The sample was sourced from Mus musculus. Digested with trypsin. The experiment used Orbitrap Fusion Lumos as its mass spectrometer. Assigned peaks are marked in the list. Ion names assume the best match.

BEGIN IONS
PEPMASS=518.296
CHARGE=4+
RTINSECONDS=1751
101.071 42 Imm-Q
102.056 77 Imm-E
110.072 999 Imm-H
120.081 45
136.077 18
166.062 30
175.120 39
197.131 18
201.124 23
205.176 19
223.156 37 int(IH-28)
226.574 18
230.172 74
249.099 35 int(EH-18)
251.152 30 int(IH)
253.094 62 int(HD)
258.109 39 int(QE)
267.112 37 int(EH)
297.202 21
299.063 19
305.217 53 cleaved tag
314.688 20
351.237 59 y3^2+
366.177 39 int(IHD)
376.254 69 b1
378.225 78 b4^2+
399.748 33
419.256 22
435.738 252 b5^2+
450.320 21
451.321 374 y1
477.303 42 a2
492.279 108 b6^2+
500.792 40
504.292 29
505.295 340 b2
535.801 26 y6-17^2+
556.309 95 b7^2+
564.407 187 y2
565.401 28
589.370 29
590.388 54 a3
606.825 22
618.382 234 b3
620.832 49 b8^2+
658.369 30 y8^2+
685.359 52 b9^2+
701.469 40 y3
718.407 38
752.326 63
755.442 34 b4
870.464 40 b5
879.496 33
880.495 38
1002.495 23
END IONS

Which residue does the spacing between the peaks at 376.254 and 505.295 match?
Taking the difference yields 129.041, in agreement with glutamate (E), residue mass 129.043.

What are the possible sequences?
  [TMTpro]-AEIHDLQEEHIK[TMTpro] (99%)